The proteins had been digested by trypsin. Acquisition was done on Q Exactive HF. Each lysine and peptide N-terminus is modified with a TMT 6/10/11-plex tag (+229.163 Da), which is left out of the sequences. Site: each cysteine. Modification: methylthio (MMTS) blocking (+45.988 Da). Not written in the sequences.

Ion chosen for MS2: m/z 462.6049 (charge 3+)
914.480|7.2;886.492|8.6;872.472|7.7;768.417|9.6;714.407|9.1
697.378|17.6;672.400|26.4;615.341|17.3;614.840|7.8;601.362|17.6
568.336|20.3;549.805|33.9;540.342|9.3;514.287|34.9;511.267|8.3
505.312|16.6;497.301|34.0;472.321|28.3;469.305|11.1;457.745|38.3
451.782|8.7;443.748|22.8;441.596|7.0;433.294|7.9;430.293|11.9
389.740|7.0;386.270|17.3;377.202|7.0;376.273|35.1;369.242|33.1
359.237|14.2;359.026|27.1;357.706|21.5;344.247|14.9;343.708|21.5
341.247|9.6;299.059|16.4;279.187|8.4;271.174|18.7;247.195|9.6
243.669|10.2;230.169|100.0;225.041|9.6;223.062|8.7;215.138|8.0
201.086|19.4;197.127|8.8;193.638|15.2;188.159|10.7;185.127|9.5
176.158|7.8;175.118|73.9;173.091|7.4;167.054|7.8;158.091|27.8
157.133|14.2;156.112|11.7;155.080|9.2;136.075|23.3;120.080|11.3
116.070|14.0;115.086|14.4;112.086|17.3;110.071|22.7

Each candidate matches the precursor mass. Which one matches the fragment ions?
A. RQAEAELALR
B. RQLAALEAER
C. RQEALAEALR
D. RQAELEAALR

A, i.e. RQAEAELALR.

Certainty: 99%
Matched peaks:
mz,ion
112.09,imm(R-NH3)
157.13,internal LA-CO
158.09,y1-NH3
173.09,internal AE-CO
175.12,y1
185.13,internal LA
193.64,b1^2
201.09,internal AE
230.17,tag ion
271.17,y2-NH3
357.71,b4^2
359.24,y3
386.27,b1
457.75,b6^2
472.32,y4
497.30,b2-NH3
514.29,b7^2
549.81,b8^2
568.34,b3-NH3
601.36,y5
672.40,y6
697.38,b4-NH3
714.41,b4
768.42,b5-NH3
872.47,y8
886.49,a6
914.48,b6